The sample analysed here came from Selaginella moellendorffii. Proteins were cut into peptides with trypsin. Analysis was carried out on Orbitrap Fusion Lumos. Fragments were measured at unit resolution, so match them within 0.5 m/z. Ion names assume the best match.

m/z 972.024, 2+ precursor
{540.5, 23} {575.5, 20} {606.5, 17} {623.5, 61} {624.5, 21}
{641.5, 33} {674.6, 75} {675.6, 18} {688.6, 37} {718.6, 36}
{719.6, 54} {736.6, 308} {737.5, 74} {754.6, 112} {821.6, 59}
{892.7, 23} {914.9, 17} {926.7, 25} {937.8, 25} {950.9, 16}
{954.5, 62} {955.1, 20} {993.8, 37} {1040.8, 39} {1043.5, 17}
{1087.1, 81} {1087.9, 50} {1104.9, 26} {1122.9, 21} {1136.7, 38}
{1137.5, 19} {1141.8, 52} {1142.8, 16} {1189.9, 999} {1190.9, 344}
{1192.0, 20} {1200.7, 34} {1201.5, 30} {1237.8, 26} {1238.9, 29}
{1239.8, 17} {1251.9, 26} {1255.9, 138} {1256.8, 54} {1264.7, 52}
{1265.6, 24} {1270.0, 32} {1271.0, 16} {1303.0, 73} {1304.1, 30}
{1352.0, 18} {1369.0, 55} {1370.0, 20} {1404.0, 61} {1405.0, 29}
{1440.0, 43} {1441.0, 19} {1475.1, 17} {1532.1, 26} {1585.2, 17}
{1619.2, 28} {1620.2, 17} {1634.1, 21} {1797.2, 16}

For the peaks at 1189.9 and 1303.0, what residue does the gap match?
The gap comes to 113.1. The residue that fits is leucine or isoleucine (L/I), residue mass 113.1.

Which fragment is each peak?
1189.9 = y_11+; 1190.9 = y_11+ iso1; 736.6 = b_8-H2O+; 754.6 = b_8+; 674.6 = y_6+; 1303.0 = y_12+; 1404.0 = y_13+; 623.5 = b_7-H2O+; 821.6 = y_7+; 993.8 = y_9+; 641.5 = b_7+; 1270.0 = b_13+; 1304.1 = y_12+ iso1; 1405.0 = y_13+ iso1; 1619.2 = y_16+; 1532.1 = y_15+; 1104.9 = b_12-H2O+; 1251.9 = b_13-H2O+; 892.7 = y_8+; 540.5 = b_6+; 1122.9 = b_12+; 675.6 = y_6+ iso1; 1620.2 = y_16+ iso1; 1585.2 = b_16+; 1271.0 = b_13+ iso1

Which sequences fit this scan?
NPLSGATIPVTAFPFASPR, 99%

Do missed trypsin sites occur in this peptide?
None present.